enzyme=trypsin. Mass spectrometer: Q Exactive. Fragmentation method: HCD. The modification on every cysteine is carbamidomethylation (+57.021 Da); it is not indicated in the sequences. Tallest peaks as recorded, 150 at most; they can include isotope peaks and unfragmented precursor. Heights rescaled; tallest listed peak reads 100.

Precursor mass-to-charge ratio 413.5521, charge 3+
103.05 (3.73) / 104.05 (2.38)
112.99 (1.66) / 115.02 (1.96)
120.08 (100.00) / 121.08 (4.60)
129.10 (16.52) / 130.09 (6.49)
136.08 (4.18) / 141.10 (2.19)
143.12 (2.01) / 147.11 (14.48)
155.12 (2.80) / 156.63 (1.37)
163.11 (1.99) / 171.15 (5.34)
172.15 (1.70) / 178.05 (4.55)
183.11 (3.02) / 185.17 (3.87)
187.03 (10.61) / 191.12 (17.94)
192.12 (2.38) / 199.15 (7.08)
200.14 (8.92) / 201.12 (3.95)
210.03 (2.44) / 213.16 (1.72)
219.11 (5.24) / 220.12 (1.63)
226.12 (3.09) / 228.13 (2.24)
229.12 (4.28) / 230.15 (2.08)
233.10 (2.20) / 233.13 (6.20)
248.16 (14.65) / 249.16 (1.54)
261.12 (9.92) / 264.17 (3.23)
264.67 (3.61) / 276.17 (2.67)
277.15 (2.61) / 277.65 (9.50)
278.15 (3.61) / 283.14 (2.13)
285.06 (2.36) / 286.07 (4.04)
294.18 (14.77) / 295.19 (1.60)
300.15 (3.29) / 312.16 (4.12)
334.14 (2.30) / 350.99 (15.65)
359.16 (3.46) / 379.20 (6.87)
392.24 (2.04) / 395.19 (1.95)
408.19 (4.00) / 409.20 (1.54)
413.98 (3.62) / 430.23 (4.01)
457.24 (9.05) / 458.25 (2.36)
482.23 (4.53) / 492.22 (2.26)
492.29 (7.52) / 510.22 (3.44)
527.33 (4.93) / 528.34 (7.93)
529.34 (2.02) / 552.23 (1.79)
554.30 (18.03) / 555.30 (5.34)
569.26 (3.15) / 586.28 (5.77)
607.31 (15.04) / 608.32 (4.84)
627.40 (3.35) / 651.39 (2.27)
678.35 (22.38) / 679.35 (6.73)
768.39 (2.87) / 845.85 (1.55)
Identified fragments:
120.08 imm. F
121.08 imm. F isotope
129.10 y(1)-H2O+
130.09 y(1)-NH3+
136.08 imm. Y
147.11 y(1)+
200.14 a(2)+
201.12 int(LD-CO)
228.13 b(2)+
229.12 int(LD)
233.13 int(PY-CO)
261.12 int(PY)
276.17 y(2)-H2O+
277.15 y(2)-NH3+
277.65 y(4)++
278.15 y(4)++ isotope
294.18 y(2)+
295.19 y(2)+ isotope
312.16 int(DVP)
359.16 int(DKD)
408.19 int(PYF)
457.24 y(3)+
458.25 y(3)+ isotope
554.30 y(4)+
569.26 b(5)-NH3+
586.28 b(5)+
768.39 y(6)+
Candidate peptides:
* NLDKDVPYFK 0.99
Molecular formula: C58H87N13O17; Monoisotopic mass: 1237.6343 Da; Precursor error: +0.1 ppm; Neutral mass: 1237.634 Da